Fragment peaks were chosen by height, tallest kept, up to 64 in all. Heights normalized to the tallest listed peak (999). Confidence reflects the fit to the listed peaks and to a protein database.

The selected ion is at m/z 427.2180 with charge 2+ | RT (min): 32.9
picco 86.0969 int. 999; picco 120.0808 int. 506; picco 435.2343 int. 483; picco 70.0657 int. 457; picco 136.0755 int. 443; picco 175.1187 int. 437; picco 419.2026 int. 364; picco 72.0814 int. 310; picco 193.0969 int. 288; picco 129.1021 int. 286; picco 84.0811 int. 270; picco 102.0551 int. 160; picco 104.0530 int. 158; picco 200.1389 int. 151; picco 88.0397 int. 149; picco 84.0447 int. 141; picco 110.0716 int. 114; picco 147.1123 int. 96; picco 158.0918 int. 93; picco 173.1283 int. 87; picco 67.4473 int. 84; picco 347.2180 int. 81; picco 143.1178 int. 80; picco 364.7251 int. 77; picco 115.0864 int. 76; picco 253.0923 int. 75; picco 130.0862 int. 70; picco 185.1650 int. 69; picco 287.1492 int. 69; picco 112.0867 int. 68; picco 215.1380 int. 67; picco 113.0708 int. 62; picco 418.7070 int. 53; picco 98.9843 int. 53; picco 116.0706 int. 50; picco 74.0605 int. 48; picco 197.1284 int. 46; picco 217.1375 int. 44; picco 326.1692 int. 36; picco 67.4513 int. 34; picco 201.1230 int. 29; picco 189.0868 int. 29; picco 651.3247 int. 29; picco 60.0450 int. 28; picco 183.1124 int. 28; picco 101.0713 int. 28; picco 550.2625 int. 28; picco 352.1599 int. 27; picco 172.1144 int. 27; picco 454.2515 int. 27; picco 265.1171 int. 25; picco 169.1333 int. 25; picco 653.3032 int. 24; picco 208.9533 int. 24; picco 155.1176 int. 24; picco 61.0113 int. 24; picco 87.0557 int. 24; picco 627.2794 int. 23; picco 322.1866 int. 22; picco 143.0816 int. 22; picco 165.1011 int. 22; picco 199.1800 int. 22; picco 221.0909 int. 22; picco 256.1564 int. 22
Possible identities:
- SLMSM(ox)IR 0.55
- SLM(ox)SMIR 0.10
These differ only in where the modification sits.
Measured neutral mass: 852.421 Da
Fragment ions, taking the likeliest candidate:
60.05 → a1
86.10 → L/I immonium
104.05 → M immonium
112.09 → R-17 immonium
158.09 → y1-17
173.13 → a2
175.12 → y1
183.11 → b2-18
201.12 → b2
418.71 → precursor-17(2+)
419.20 → b4
435.23 → y3
653.30 → y5

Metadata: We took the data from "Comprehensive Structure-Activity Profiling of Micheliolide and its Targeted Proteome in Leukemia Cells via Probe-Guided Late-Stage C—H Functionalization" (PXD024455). Organism(s): Homo sapiens. The protein sample was treated with trypsin for digestion. Mass spectrometer: Q Exactive Plus. Fragmentation method: HCD.